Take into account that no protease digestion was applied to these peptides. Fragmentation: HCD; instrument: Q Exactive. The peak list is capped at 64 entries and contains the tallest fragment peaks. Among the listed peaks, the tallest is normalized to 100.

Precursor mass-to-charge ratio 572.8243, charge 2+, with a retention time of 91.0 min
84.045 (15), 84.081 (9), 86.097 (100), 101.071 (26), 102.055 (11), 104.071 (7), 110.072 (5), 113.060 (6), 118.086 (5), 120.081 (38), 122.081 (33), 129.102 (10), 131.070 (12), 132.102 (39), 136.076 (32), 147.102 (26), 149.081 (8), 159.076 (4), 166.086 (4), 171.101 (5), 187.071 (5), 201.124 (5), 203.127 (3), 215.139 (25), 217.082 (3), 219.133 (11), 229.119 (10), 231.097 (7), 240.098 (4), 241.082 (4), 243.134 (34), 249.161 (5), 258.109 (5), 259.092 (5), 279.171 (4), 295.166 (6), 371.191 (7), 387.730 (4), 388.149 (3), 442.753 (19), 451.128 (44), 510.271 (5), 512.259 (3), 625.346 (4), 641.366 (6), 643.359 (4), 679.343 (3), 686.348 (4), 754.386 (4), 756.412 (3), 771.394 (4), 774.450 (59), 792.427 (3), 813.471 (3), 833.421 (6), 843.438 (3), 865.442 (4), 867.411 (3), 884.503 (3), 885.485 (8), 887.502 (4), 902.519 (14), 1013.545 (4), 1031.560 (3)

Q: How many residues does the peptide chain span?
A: 9 residues in total.

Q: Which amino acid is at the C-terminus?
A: Leucine or isoleucine (L/I)

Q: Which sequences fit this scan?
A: LEQPFRIEL
ID confidence: very high

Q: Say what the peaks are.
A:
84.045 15 E-H2O immonium
84.081 9 none
86.097 100 L/I immonium
101.071 26 Q immonium
102.055 11 E immonium
104.071 7 none
110.072 5 none
113.060 6 none
118.086 5 none
120.081 38 F immonium
122.081 33 none
129.102 10 none
131.070 12 none
132.102 39 y1
136.076 32 none
147.102 26 none
149.081 8 none
159.076 4 none
166.086 4 none
171.101 5 none
187.071 5 none
201.124 5 none
203.127 3 none
215.139 25 a2
217.082 3 none
219.133 11 none
229.119 10 none
231.097 7 none
240.098 4 int EQ-H2O
241.082 4 none
243.134 34 b2
249.161 5 none
258.109 5 int EQ
259.092 5 none
279.171 4 none
295.166 6 none
371.191 7 b3
387.730 4 y6^2
388.149 3 none
442.753 19 b7^2
451.128 44 none
510.271 5 none
512.259 3 none
625.346 4 none
641.366 6 none
643.359 4 int PFRIE
679.343 3 none
686.348 4 none
754.386 4 b6-NH3
756.412 3 none
771.394 4 none
774.450 59 y6
792.427 3 none
813.471 3 none
833.421 6 none
843.438 3 none
865.442 4 none
867.411 3 none
884.503 3 b7
885.485 8 y7-NH3
887.502 4 none
902.519 14 y7
1013.545 4 b8
1031.560 3 y8

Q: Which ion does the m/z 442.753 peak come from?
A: You are looking at b7^2 at m/z 442.753, which corresponds to the first 7 residues (LEQPFRI), charge 2+.

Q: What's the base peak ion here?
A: The ion at m/z 86.097 is L/I immonium, corresponding to the immonium ion of leucine or isoleucine.